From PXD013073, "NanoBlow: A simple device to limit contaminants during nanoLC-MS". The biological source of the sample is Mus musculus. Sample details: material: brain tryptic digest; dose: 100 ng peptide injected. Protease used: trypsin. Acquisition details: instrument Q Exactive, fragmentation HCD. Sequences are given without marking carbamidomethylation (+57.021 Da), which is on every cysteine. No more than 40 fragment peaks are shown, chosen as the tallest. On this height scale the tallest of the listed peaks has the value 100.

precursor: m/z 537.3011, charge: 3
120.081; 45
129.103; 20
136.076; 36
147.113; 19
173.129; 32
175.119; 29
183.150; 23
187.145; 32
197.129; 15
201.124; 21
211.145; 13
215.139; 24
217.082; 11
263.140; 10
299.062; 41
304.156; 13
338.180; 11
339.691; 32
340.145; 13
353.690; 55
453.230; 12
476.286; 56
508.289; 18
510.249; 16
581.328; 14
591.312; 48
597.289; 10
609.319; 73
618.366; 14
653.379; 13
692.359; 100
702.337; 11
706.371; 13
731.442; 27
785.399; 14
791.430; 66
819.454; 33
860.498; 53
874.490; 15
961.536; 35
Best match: MAHLGVPIVTDSTLR
Estimated probability: 0.99
Mods: none; Molecular formula: C70H120N20O21S; Matched intensity: 62%; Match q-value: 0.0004; Protein: Syntaxin-binding protein 1 (Stxbp1, O08599); Taxon: Mus musculus; Measured neutral mass: 1608.881 Da; Peptide ends: one end was not made by the enzyme; Order not shown by the fragments: M1-H3, S12-L14
Assigned peaks: 692.359 y6, 609.319 b6, 791.430 y7, 476.286 y4, 353.690 b7²⁺, 591.312 y5, 819.454 b8, 173.129 internal VT-CO, 187.145 internal TL-CO, 175.119 y1, 215.139 internal TL, 183.150 internal PI-CO, 201.124 internal VT, 510.249 b5, 197.129 internal VP, 581.328 a6, 340.145 b3, 706.371 b7, 211.145 internal PI, 453.230 b4, 217.082 internal TD